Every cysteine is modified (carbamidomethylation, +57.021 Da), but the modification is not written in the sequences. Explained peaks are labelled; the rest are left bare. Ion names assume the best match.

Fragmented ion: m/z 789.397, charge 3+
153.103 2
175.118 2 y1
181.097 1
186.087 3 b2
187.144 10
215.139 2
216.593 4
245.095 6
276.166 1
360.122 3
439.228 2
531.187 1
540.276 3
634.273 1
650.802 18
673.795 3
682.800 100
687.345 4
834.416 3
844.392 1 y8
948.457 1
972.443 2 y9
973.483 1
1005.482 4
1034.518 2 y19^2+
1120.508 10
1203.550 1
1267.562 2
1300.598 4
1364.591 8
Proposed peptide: GQIPPLVTTDCVIQDQGNASPR
Reliability: weak
Probably mixed in: TIPM[Oxidation]DGNFFTYTR, 2+, precursor 789.87. Ions: b2 (215.139); y2 (276.166); y3 (439.228); y4 (540.276); y5 (687.345); y6 (834.416); y7 (948.457); y8 (1005.482); y9 (1120.508); y11 (1364.591)

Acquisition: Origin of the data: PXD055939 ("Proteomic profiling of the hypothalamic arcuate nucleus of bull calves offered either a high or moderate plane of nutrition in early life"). The sample was taken from Bos taurus. The study asks how a high versus moderate plane of nutrition from 2 to 12 weeks of age affects the proteome of the hypothalamic arcuate nucleus in dairy bull calves, in the context of earlier reproductive development. Arcuate nucleus tissue was collected at 12 weeks of age from calves in both diet groups and analysed by label-free proteomics, alongside miRNA and mRNA sequencing. Sample conditions: material: hypothalamic arcuate nucleus. Digestion of the proteins employed trypsin. Note that the data were acquired on Q Exactive HF with HCD fragmentation.